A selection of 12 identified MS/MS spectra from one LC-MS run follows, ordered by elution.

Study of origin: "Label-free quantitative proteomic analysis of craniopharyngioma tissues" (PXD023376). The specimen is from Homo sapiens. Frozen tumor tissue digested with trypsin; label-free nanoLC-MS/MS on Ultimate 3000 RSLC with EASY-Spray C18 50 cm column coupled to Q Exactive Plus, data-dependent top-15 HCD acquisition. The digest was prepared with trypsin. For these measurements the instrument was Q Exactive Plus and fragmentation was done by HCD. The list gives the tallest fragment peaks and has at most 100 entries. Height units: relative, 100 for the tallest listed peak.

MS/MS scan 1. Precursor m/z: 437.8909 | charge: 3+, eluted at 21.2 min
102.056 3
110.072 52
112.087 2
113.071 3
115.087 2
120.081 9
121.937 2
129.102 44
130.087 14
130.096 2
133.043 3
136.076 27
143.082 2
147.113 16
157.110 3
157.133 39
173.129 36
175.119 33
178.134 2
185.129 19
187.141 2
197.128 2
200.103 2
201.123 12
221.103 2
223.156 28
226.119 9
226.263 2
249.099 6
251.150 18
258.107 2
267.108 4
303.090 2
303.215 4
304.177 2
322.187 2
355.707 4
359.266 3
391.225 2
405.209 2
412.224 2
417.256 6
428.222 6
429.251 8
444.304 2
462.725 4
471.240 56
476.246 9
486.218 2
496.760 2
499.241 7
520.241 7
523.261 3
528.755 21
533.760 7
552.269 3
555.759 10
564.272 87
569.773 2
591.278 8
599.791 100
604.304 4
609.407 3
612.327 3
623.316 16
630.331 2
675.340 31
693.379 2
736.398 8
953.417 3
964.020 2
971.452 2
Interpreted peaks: {"175.119": "y1 +R", "444.304": "y3 +LR", "355.707": "y5++ +HE", "391.225": "y6++ +A", "471.240": "y7++ +C(cam)", "528.755": "y8++ +D", "564.272": "y9++ +A", "599.791": "y10++ +A", "185.129": "b2 +LA", "157.110": "y1-H2O", "693.379": "y5-NH3", "462.725": "y7-NH3++", "520.241": "y8-NH3++", "555.759": "y9-NH3++", "591.278": "y10-NH3++", "157.133": "a2", "115.087": "int(AA-CO)", "143.082": "int(AA)", "249.099": "int(HE-H2O)", "258.107": "int(AAD)", "267.108": "int(HE)", "102.056": "immonium E", "110.072": "immonium H", "112.087": "immonium R-NH3", "133.043": "immonium C(cam)"}
Possible peptides:
* LAADC(cam)AHELRR (99%)

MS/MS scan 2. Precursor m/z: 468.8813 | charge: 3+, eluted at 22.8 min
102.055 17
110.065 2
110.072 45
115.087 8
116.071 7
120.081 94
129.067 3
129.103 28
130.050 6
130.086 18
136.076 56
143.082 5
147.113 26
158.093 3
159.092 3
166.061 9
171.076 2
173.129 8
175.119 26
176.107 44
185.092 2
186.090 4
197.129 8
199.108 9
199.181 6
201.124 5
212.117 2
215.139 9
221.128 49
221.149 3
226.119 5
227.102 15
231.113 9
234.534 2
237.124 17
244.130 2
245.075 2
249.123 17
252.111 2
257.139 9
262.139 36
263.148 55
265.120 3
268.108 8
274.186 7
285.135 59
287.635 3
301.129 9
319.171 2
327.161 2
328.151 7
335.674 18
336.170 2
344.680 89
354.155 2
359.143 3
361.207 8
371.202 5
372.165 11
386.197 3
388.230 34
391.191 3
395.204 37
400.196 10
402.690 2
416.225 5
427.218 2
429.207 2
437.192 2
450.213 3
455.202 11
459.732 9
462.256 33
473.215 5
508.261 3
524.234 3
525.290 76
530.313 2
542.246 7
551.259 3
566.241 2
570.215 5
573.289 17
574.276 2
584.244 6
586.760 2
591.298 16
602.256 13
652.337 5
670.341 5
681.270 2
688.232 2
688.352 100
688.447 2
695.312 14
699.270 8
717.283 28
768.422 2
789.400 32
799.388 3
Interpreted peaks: {"147.113": "y1 +K", "262.139": "y2 +D", "361.207": "y3 +V", "462.256": "y4 +T", "591.298": "y5 +E", "688.352": "y6 +P", "344.680": "y6++", "285.135": "b2 +FH", "372.165": "b3 +S", "473.215": "b4 +T", "602.256": "b5 +E", "717.283": "b6 +D", "359.143": "b6++", "129.103": "y1-H2O", "130.086": "y1-NH3", "244.130": "y2-H2O", "573.289": "y5-H2O", "574.276": "y5-NH3", "670.341": "y6-H2O", "335.674": "y6-H2O++", "336.170": "y6-NH3++", "354.155": "b3-H2O", "455.202": "b4-H2O", "584.244": "b5-H2O", "699.270": "b6-H2O", "257.139": "a2", "173.129": "int(TV-CO)", "199.108": "int(PE-CO)", "201.124": "int(TV)", "227.102": "int(PE)", "245.075": "int(ED)", "328.151": "int(PET)", "427.218": "int(PETV)", "542.246": "int(PETVD)", "102.055": "immonium E", "110.072": "immonium H", "120.081": "immonium F"}
Possible peptides:
* FHSTEDPETVDK (99%)

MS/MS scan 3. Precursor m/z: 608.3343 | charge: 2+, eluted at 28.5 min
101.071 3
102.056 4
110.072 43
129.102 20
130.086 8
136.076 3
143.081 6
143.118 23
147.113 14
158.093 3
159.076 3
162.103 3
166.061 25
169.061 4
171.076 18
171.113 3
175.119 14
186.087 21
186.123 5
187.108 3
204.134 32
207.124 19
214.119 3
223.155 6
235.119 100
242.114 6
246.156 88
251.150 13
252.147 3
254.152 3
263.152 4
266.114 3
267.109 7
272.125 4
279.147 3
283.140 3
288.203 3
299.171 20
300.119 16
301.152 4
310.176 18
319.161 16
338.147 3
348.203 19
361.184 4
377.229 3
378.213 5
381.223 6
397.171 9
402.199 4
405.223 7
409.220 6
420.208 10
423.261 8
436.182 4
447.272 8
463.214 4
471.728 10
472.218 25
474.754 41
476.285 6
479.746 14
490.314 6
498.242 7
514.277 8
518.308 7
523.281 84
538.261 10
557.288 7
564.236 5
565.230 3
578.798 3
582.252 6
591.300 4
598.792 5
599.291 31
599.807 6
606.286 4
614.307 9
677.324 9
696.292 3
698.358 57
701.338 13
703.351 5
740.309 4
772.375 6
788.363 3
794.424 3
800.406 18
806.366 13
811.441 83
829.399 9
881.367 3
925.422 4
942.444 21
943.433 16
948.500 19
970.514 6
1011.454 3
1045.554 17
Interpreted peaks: {"175.119": "y1 +R", "246.156": "y2 +A", "361.184": "y3 +D", "498.242": "y4 +H", "599.291": "y5 +T", "698.358": "y6 +V", "811.441": "y7 +L", "948.500": "y8 +H", "474.754": "y8++", "1045.554": "y9 +P", "523.281": "y9++", "171.113": "b2 +GI", "405.223": "b4 +PH", "518.308": "b5 +L", "970.514": "b9", "158.093": "y1-NH3", "514.277": "y9-H2O++", "143.118": "a2", "377.229": "a4", "490.314": "a5", "207.124": "int(PH-CO)", "223.155": "int(HL-CO)", "235.119": "int(PH)", "251.150": "int(HL)", "348.203": "int(IPH)", "447.272": "int(PHLV)", "110.072": "immonium H"}
Possible peptides:
* GIPHLVTHDAR (99%)

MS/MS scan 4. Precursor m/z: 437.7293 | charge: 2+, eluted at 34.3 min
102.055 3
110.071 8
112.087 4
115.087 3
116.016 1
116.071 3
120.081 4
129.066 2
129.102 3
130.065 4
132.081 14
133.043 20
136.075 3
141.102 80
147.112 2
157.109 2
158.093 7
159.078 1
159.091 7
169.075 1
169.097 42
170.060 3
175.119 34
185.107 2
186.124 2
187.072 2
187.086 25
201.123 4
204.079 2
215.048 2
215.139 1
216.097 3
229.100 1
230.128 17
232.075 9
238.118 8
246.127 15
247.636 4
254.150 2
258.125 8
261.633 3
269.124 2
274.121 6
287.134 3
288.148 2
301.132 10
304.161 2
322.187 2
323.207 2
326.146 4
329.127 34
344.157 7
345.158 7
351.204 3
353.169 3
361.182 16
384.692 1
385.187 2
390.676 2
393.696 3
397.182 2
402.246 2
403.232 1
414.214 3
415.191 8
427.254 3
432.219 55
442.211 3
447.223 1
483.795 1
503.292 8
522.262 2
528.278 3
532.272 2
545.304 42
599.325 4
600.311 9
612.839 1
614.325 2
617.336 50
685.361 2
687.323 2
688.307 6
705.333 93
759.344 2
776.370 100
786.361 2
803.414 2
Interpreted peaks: {"175.119": "y1 +R", "402.246": "y3 +NL", "503.292": "y4 +T", "617.336": "y5 +N", "803.414": "y6 +W", "258.125": "b2 +AW", "157.109": "y1-H2O", "158.093": "y1-NH3", "599.325": "y5-H2O", "600.311": "y5-NH3", "393.696": "y6-NH3++", "230.128": "a2", "112.087": "immonium R-NH3", "159.091": "immonium W"}
Possible peptides:
* AWNTNLR (99%)

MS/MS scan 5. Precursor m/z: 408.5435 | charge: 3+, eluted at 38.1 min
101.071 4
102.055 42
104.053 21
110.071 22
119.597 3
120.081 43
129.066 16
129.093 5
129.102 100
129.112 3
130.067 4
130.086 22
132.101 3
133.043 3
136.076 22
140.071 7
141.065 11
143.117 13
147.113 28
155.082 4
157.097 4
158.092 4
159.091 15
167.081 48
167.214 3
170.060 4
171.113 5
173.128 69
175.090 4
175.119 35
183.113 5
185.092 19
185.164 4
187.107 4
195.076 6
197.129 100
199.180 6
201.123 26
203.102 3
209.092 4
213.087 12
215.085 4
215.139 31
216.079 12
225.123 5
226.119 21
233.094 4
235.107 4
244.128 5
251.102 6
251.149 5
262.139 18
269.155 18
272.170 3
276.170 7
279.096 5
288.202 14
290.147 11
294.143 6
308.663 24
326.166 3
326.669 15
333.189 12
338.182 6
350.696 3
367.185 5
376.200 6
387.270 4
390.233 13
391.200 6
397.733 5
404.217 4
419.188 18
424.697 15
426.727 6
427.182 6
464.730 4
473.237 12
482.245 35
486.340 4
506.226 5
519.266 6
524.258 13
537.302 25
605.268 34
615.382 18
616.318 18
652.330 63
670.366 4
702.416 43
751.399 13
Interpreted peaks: {"147.113": "y1 +K", "262.139": "y2 +D", "390.233": "y3 +K", "537.302": "y4 +F", "269.155": "y4++", "652.330": "y5 +D", "326.669": "y5++", "751.399": "y6 +V", "376.200": "y6++", "426.727": "y7++ +T", "129.102": "y1-H2O", "130.086": "y1-NH3", "244.128": "y2-H2O", "187.107": "y3-NH3++", "482.245": "y8-H2O++", "225.123": "b2-H2O", "473.237": "b8-NH3++", "102.055": "a1", "215.139": "a2", "506.226": "int(DFKD)", "120.081": "immonium F"}
Possible peptides:
* ELETVDFKDK (99%)

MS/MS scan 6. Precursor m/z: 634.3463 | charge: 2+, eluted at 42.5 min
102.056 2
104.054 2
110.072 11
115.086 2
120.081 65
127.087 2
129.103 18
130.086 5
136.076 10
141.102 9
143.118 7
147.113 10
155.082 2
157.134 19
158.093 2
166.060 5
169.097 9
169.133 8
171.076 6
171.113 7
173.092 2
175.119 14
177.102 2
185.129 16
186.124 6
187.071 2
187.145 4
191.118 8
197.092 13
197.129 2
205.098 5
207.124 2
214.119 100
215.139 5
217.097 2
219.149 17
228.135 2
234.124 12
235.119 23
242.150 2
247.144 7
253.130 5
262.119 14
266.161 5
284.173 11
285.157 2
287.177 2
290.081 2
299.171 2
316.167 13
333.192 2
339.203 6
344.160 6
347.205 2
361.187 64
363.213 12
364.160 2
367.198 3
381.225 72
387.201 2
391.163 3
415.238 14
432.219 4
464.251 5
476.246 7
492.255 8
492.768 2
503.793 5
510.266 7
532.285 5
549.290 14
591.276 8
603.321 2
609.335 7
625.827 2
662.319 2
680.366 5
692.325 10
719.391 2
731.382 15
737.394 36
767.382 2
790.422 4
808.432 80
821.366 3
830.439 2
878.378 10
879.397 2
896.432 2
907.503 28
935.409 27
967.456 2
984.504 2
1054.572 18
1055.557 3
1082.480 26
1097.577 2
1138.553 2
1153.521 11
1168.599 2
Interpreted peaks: {"147.113": "y1 +K", "284.173": "y2 +H", "381.225": "y3 +P", "510.266": "y4 +E", "609.335": "y5 +V", "680.366": "y6 +A", "737.394": "y7 +G", "808.432": "y8 +A", "907.503": "y9 +V", "1054.572": "y10 +F", "1168.599": "y11 +N", "214.119": "b2 +VN", "361.187": "b3 +F", "129.103": "y1-H2O", "130.086": "y1-NH3", "266.161": "y2-H2O", "363.213": "y3-H2O", "492.255": "y4-H2O", "719.391": "y7-H2O", "790.422": "y8-H2O", "197.092": "b2-NH3", "344.160": "b3-NH3", "186.124": "a2", "333.192": "a3", "625.827": "parent-NH3++", "143.118": "int(VA-CO)", "171.113": "int(VA)", "207.124": "int(PH-CO)", "219.149": "int(FV-CO)", "228.135": "int(VAG)", "234.124": "int(NF-CO)", "235.119": "int(PH)", "247.144": "int(FV)", "262.119": "int(NF)", "299.171": "int(VAGA)", "364.160": "int(EPH)", "102.056": "immonium E", "110.072": "immonium H", "120.081": "immonium F"}
Possible peptides:
* VNFVAGAVEPHK (99%)

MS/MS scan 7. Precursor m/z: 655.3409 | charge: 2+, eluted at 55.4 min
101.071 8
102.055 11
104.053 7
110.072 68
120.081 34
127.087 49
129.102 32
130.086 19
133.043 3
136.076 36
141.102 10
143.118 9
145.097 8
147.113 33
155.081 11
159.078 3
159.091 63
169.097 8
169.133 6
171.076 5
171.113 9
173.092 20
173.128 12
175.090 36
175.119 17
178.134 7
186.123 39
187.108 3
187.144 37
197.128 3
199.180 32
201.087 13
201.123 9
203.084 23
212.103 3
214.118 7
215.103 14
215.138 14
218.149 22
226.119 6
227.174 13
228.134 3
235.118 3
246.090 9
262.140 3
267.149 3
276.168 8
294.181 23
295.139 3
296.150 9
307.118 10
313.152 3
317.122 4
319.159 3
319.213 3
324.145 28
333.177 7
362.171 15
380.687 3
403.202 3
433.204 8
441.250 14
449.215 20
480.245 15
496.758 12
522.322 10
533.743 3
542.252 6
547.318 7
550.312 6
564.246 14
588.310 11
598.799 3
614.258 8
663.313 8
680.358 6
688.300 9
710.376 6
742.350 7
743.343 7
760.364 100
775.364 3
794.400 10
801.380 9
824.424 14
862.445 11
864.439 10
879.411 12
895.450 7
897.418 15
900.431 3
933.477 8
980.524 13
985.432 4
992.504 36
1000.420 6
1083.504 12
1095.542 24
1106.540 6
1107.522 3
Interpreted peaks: {"147.113": "y1 +K", "262.140": "y2 +D", "319.159": "y3 +G", "433.204": "y4 +N", "564.246": "y5 +M", "663.313": "y6 +V", "760.364": "y7 +P", "380.687": "y7++", "897.418": "y8 +H", "449.215": "y8++", "1083.504": "y9 +W", "542.252": "y9++", "598.799": "y10++ +L", "227.174": "b2 +LL", "550.312": "b4 +WH", "129.102": "y1-H2O", "130.086": "y1-NH3", "742.350": "y7-H2O", "743.343": "y7-NH3", "879.411": "y8-H2O", "533.743": "y9-NH3++", "199.180": "a2", "522.322": "a4", "614.258": "int(PVMNGD)", "104.053": "immonium M", "110.072": "immonium H", "159.091": "immonium W"}
Possible peptides:
* LLWHPVMNGDK (99%)

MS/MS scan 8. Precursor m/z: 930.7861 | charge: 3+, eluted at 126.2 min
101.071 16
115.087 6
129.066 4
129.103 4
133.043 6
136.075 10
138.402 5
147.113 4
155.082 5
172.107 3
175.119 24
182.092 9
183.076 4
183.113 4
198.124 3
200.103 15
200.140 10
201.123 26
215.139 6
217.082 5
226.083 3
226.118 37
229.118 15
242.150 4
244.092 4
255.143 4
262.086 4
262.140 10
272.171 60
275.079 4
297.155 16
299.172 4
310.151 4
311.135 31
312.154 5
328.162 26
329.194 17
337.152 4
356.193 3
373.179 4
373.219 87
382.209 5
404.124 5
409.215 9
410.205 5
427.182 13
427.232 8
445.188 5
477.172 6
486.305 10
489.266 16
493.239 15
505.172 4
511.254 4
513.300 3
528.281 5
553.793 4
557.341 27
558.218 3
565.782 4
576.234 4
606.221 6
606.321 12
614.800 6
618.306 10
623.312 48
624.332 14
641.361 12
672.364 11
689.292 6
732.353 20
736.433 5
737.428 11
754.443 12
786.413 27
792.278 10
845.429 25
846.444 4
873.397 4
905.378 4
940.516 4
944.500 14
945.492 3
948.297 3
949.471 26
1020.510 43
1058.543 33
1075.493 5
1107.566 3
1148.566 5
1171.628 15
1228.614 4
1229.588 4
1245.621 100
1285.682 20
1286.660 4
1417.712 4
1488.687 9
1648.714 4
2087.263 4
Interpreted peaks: {"175.119": "y1 +R", "272.171": "y2 +P", "373.219": "y3 +T", "486.305": "y4 +I", "557.341": "y5 +A", "672.364": "y6 +D", "786.413": "y7 +N", "949.471": "y8 +Y", "1020.510": "y9 +A", "1148.566": "y10 +Q", "1245.621": "y11 +P", "623.312": "y11++", "1075.493": "y19++", "200.103": "b2 +QA", "328.162": "b3 +Q", "427.232": "b4 +V", "528.281": "b5 +T", "641.361": "b6 +L", "754.443": "b7 +I", "940.516": "b9 +DA", "255.143": "y2-NH3", "356.193": "y3-NH3", "565.782": "y10-H2O++", "614.800": "y11-NH3++", "182.092": "b2-H2O", "183.076": "b2-NH3", "310.151": "b3-H2O", "311.135": "b3-NH3", "409.215": "b4-H2O", "410.205": "b4-NH3", "511.254": "b5-NH3", "624.332": "b6-NH3", "736.433": "b7-H2O", "101.071": "a1", "172.107": "a2", "183.113": "int(VT-H2O)", "198.124": "int(PQ-CO)", "201.123": "int(VT)", "215.139": "int(TL)", "226.083": "int(NE-H2O)", "226.118": "int(PQ)", "229.118": "int(ID)", "244.092": "int(NE)", "262.086": "int(TC(cam))", "275.079": "int(C(cam)N)", "297.155": "int(PQA)", "299.172": "int(AQV)", "404.124": "int(C(cam)NE)", "505.172": "int(TC(cam)NE)", "689.292": "int(PQAYND)", "133.043": "immonium C(cam)", "136.075": "immonium Y"}
Possible peptides:
* QAQVTLIDATTC(cam)NEPQAYNDAITPR (99%)

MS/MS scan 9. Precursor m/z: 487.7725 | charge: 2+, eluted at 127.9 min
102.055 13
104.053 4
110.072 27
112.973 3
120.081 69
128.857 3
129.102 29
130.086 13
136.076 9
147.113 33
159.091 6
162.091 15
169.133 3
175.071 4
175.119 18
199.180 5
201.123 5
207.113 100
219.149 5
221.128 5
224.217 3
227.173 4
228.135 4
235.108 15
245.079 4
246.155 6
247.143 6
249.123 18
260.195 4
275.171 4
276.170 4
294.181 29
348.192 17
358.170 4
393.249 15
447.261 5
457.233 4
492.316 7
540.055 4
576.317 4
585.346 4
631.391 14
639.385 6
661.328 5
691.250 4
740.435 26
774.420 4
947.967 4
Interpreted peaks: {"147.113": "y1 +K", "294.181": "y2 +F", "393.249": "y3 +V", "492.316": "y4 +V", "639.385": "y5 +F", "740.435": "y6 +T", "235.108": "b2 +SF", "129.102": "y1-H2O", "130.086": "y1-NH3", "276.170": "y2-H2O", "207.113": "a2", "219.149": "int(FV-CO)", "221.128": "int(FT-CO)", "247.143": "int(FV)", "249.123": "int(FT)", "348.192": "int(TFV)", "447.261": "int(TFVV)", "120.081": "immonium F"}
Possible peptides:
* SFTFVVFK (99%)

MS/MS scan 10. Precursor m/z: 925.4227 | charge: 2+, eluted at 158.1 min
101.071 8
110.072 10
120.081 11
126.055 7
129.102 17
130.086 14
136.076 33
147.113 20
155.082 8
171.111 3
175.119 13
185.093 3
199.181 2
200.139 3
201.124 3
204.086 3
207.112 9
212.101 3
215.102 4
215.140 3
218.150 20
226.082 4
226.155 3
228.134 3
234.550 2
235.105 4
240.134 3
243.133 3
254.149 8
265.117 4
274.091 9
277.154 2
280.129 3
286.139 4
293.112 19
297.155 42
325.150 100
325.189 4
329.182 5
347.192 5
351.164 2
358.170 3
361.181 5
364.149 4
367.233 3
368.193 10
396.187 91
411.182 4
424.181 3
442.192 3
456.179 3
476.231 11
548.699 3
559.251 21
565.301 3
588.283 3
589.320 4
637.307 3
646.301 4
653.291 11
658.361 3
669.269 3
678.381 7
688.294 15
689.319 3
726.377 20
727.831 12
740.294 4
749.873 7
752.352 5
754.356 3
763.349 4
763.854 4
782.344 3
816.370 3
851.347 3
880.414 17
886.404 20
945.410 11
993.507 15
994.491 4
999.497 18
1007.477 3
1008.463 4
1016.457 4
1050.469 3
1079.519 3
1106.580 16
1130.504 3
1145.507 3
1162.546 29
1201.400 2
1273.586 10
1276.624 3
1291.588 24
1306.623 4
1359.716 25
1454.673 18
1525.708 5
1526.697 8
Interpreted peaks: {"147.113": "y1 +K", "218.150": "y2 +A", "347.192": "y3 +E", "476.231": "y4 +E", "589.320": "y5 +L", "726.377": "y6 +H", "886.404": "y7 +C(cam)", "999.497": "y8 +L", "1162.546": "y9 +Y", "1291.588": "y10 +E", "646.301": "y10++", "1454.673": "y11 +Y", "727.831": "y11++", "1525.708": "y12 +A", "763.349": "y12++", "226.082": "b2 +(pyro)-QN", "325.150": "b3 +V", "396.187": "b4 +A", "559.251": "b5 +Y", "688.294": "b6 +E", "851.347": "b7 +Y", "129.102": "y1-H2O", "130.086": "y1-NH3", "200.139": "y2-H2O", "201.124": "y2-NH3", "329.182": "y3-H2O", "1145.507": "y9-NH3", "1273.586": "y10-H2O", "637.307": "y10-H2O++", "754.356": "y12-H2O++", "297.155": "a3", "368.193": "a4", "171.111": "int(VA)", "207.112": "int(AY-CO)", "215.140": "int(LE-CO)", "235.105": "int(AY)", "243.133": "int(LE)", "265.117": "int(YE-CO)", "277.154": "int(YL)", "293.112": "int(YE)", "364.149": "int(AYE)", "411.182": "int(LC(cam)H)", "456.179": "int(YEY)", "101.071": "immonium Q", "110.072": "immonium H", "136.076": "immonium Y", "763.854": "y12++ isotope"}
Possible peptides:
* (pyro)-QNVAYEYLC(cam)HLEEAK (99%)

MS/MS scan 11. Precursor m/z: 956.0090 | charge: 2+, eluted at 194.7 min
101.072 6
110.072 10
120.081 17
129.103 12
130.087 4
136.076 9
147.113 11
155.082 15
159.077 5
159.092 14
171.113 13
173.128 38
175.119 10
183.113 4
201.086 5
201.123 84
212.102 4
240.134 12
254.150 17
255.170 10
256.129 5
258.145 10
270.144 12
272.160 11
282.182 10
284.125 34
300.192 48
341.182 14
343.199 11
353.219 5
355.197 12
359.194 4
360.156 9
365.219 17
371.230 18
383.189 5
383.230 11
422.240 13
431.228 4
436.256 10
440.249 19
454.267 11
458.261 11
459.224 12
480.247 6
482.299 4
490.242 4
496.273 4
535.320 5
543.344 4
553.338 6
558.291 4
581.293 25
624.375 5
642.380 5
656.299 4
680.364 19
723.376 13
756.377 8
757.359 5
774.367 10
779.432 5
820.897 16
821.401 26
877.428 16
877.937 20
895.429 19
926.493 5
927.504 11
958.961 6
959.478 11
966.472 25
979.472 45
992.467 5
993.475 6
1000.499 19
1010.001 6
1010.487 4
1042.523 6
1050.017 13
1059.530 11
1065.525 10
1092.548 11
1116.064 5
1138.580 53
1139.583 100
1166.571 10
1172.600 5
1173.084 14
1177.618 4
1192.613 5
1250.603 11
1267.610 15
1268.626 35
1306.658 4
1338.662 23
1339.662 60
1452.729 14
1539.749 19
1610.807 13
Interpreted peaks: {"147.113": "y1 +K", "927.504": "y16++", "171.113": "b2 +GL", "258.145": "b3 +S", "371.230": "b4 +L", "458.261": "b5 +S", "642.380": "b7 +AL", "129.103": "y1-H2O", "130.087": "y1-NH3", "201.123": "y2-NH3", "240.134": "b3-H2O", "353.219": "b4-H2O", "440.249": "b5-H2O", "624.375": "b7-H2O", "101.072": "immonium Q", "110.072": "immonium H"}
Possible peptides:
* GLSLSALQDLC(cam)RELHAK (90%)

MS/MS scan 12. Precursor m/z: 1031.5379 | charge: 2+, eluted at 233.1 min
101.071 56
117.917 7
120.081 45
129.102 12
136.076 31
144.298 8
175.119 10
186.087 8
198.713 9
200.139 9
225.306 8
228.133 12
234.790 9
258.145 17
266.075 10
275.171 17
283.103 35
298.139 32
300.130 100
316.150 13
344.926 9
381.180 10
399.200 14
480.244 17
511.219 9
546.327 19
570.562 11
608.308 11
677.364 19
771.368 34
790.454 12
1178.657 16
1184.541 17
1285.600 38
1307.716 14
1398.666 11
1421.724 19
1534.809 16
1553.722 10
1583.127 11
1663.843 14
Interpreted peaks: {"275.171": "y2 +QK", "546.327": "y5 +SAI", "677.364": "y6 +M", "790.454": "y7 +L", "1178.657": "y10 +FLQ", "1307.716": "y11 +E", "1421.724": "y12 +N", "1534.809": "y13 +L", "1663.843": "y14 +E", "300.130": "b3 +NGQ", "399.200": "b4 +V", "129.102": "y1-H2O", "258.145": "y2-NH3", "283.103": "b3-NH3", "511.219": "b5-NH3", "186.087": "int(GQ)", "200.139": "int(QV-CO)", "228.133": "int(QV)", "101.071": "immonium Q", "120.081": "immonium F"}
Possible peptides:
* NGQVELNEFLQLMSAIQK (99%)